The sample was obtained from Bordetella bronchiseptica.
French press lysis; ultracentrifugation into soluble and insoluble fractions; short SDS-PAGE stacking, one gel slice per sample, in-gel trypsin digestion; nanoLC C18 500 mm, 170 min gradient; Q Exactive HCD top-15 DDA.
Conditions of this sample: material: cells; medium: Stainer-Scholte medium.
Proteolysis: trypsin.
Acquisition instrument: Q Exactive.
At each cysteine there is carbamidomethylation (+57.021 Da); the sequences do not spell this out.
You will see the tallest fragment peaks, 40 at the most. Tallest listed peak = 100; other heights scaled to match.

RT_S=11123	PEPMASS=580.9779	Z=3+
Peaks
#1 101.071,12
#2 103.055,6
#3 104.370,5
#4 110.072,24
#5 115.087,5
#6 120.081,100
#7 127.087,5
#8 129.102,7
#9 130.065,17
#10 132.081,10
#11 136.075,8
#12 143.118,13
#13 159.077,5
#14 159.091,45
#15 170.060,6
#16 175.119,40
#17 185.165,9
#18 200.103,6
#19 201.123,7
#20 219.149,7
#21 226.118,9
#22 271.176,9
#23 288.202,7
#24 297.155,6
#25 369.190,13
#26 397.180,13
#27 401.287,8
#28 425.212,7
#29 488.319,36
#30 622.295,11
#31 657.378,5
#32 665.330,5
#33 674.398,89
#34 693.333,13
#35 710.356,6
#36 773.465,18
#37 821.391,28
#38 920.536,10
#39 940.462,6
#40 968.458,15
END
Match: ASTHPQAQFVWSLLR
Conf.: confident
Next best: none
Modifications: none | Chemical formula: C80H121N23O21 | Monoisotopic mass: 1739.9107 Da | Precursor mass error: +0.6 ppm | Intensity explained: 83% | Protein match: 3-hydroxyacyl-CoA dehydrogenase, NAD binding domain protein (L490_1573, A0ABR4RGH4) | Residues: 338-352 | Species: Bordetella bronchiseptica | Precursor neutral mass: 1739.912 Da | Stretches of unproven order: A1-S2, T3-H4, P5-Q6
Peak labels: {"Imm-F": 120.08, "y5": 674.40, "Imm-W": 159.09, "y1": 175.12, "y4": 488.32, "b8": 821.39, "Imm-H": 110.07, "y6": 773.47, "b9": 968.46, "b4": 397.18, "a4": 369.19, "b7": 693.33, "Imm-Q": 101.07, "b6": 622.30, "y7": 920.54, "y2-NH3": 271.18, "internal PQ": 226.12, "y3": 401.29, "internal SL": 201.12, "y2": 288.20, "internal PQAQ": 425.21, "internal QA": 200.10, "a9": 940.46, "internal PQA": 297.16, "y5-NH3": 657.38, "b2": 159.08}